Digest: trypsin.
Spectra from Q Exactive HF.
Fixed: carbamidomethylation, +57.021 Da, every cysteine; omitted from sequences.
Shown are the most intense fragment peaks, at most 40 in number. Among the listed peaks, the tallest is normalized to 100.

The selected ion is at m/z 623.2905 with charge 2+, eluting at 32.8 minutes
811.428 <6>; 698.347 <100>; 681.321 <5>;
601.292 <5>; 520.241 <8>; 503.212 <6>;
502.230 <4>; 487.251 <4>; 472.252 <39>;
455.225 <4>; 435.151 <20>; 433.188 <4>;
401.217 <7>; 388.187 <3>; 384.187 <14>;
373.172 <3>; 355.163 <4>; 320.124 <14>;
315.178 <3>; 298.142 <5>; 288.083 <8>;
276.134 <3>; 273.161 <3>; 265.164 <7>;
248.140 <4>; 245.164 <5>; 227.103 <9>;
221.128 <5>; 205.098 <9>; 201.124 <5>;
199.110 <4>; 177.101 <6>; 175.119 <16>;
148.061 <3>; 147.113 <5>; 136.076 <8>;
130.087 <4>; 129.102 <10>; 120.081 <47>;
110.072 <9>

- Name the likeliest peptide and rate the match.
  FGDDIPEAPER
Reliability: confident

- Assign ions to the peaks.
  y6 = 698.347, imm(F) = 120.081, y4 = 472.252, b4 = 435.151, y1 = 175.119, b3 = 320.124, y3-NH3 = 384.187, int. PE = 227.103, b2 = 205.098, int. GDD = 288.083, y3 = 401.217, a2 = 177.101, y7 = 811.428, y6-NH3 = 681.321, int. PEA = 298.142, y5 = 601.292, y4-NH3 = 455.225